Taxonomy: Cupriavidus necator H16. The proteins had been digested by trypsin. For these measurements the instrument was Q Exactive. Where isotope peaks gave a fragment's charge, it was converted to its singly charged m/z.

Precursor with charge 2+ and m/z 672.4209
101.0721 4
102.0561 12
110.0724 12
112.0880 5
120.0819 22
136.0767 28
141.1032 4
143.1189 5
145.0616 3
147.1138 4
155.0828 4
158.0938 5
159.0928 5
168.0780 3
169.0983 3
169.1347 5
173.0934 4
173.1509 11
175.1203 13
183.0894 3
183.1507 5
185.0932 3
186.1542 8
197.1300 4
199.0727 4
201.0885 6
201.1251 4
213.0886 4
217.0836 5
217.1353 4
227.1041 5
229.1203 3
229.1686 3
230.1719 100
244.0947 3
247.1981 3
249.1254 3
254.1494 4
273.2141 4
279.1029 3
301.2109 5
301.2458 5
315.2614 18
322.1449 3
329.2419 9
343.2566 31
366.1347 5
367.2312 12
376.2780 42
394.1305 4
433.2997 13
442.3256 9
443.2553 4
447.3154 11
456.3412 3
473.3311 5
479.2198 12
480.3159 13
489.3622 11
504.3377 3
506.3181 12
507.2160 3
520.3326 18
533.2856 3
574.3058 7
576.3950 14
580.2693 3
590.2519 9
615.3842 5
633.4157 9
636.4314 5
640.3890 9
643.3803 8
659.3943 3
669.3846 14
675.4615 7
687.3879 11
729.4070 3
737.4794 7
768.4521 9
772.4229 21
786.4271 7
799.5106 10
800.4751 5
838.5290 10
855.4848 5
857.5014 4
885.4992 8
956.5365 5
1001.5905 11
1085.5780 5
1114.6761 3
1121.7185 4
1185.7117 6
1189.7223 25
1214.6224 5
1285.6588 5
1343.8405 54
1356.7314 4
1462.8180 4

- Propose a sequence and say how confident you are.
  [TMT6plex]-LYYVSLK[TMT6plex] (high)

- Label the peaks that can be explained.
  imm Y at 136.0767, cleaved tag at 230.1719, a1 at 315.2614, b1 at 343.2566, y1 at 376.2780, y2 at 489.3622, b2 at 506.3181, y3 at 576.3950, b3 at 669.3846, y4 at 675.4615, b4 at 768.4521, y5 at 838.5290, b5 at 855.4848, y6 at 1001.5905, precursor at 1343.8405

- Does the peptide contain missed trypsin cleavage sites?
  No, none.

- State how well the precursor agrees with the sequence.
  Error in ppm: +0.5 (calculated m/z 672.4206).

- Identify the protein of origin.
  Tryptophan synthase alpha chain (trpA, Q0K8H7), residues 174 to 180.

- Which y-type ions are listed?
  y1, y2, y3, y4, y5 and y6.